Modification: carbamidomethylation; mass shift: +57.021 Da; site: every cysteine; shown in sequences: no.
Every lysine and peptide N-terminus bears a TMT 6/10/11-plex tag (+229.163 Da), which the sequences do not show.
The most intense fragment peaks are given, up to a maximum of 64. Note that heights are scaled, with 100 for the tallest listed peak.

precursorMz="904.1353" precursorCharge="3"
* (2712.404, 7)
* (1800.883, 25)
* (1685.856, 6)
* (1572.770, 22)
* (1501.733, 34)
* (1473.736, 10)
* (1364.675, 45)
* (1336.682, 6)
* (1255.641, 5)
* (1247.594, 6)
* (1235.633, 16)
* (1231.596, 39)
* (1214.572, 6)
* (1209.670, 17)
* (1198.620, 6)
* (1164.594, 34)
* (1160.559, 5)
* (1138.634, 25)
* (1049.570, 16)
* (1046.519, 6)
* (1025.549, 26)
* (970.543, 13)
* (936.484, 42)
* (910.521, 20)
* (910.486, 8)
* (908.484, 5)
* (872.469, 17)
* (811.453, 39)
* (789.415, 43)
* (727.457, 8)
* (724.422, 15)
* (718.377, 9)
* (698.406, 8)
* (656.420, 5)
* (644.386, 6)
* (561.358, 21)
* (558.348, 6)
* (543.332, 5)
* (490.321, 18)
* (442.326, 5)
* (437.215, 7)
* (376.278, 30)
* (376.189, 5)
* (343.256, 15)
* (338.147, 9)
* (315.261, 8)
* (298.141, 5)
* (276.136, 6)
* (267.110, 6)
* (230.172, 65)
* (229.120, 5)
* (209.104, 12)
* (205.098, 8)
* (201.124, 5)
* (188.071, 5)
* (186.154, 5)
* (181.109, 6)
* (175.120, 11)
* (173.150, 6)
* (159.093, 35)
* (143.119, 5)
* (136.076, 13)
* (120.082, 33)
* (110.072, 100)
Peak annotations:
m/z 376.28: y1 +K
m/z 490.32: y2 +N
m/z 561.36: y3 +A
m/z 724.42: y4 +Y
m/z 811.45: y5 +S
m/z 910.52: y6 +V
m/z 1025.55: y7 +D
m/z 1138.63: y8 +L
m/z 1209.67: y9 +A
m/z 343.26: b1 +L
m/z 558.35: b4 +GGT
m/z 718.38: b5 +C
m/z 789.42: b6 +A
m/z 936.48: b7 +F
m/z 1049.57: b8 +I
m/z 1164.59: b9 +D
m/z 1235.63: b10 +A
m/z 1364.68: b11 +E
m/z 1501.73: b12 +H
m/z 1572.77: b13 +A
m/z 1685.86: b14 +L
m/z 1800.88: b15 +D
m/z 315.26: a1
m/z 908.48: a7
m/z 1336.68: a11
m/z 1473.74: a12
m/z 181.11: HA-CO internal
m/z 201.12: ID-CO internal
m/z 209.10: HA internal
m/z 229.12: ID internal
m/z 267.11: EH internal
m/z 338.15: AEH internal
m/z 376.19: FID internal
m/z 437.22: HALD internal
m/z 110.07: imm H
m/z 120.08: imm F
m/z 136.08: imm Y
m/z 230.17: cleaved tag
Putative IDs: {"LGGTCAFIDAEHALDVSYANK": "99%"}
Modified residues: only the fixed ones
Formula: C114[13C]8H190N28[15N]2O37S
Calculated monoisotopic mass: 2709.3838 Da
Precursor mass error: +0.1 ppm
Share of listed intensity explained: 77%
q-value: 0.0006
Protein match: Protein RecA (recA, Q0KE78)
Measured neutral mass: 2709.384 Da

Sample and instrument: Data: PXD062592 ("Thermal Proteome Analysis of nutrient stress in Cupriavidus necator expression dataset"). Species of origin: Cupriavidus necator H16. Conditions of this sample: strain: H16; material: cells. Proteins were digested with trypsin. Data acquired on Q Exactive. Peaks come from MaxQuant's processed lists, in which most multiply charged fragments are given as 1+.